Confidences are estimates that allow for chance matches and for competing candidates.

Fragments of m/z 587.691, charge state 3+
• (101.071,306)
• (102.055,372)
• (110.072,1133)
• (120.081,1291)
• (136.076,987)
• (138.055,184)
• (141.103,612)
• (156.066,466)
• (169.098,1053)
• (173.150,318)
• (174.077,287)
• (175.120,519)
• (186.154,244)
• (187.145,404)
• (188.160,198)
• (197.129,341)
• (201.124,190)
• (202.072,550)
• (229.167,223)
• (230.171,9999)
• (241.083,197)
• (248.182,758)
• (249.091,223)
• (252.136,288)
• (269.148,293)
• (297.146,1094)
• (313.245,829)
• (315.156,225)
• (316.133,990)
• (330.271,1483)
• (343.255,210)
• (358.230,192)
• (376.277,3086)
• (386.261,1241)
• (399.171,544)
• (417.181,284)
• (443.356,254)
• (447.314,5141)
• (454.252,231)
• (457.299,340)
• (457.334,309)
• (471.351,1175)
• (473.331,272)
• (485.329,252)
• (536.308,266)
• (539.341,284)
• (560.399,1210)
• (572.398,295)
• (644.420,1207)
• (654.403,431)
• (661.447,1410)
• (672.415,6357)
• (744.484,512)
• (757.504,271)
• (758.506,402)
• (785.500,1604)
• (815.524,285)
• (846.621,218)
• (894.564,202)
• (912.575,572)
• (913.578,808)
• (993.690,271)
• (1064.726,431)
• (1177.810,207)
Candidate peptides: {"[TMT6plex]-TLK[Succinyl]IPAM[Oxidation]TIAK[TMT6plex]": "likely, 80%", "[TMT6plex]-TLK[Succinyl]IP[Oxidation]AMTIAK[TMT6plex]": "long shot, 5%"}
Same sequence; the site is what is uncertain.
Organism: Homo sapiens; Observed mass: 1760.051 Da
Assigned peaks (first sequence):
mz,ion
230.171,whole tag
316.133,PAM[Oxidation] internal
376.277,y1
417.181,PAM[Oxidation]T internal
447.314,y2
560.399,y3
644.420,a3
654.403,b3-H2O
661.447,y4
672.415,b3
744.484,y5-CH4SO
757.504,a4
785.500,b4
815.524,y6-CH4SO
912.575,y7-CH4SO

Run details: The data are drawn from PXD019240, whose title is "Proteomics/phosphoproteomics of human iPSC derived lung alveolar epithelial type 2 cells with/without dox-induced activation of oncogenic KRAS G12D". The material is from Homo sapiens. Sample details: strain: iPSC line with NKX2-1 GFP and SFTPC tdTomato reporters; material: iPSC-derived alveolar epithelial type 2 cells; genotype: doxycycline-inducible KRAS G12D in AAVS1; extract: whole proteome; tmt mix: doxycycline vs vehicle. Proteolysis was carried out with trypsin. Tandem mass spectra were obtained on Q Exactive HF-X. Peaks come from MaxQuant's processed lists, in which most multiply charged fragments are given as 1+.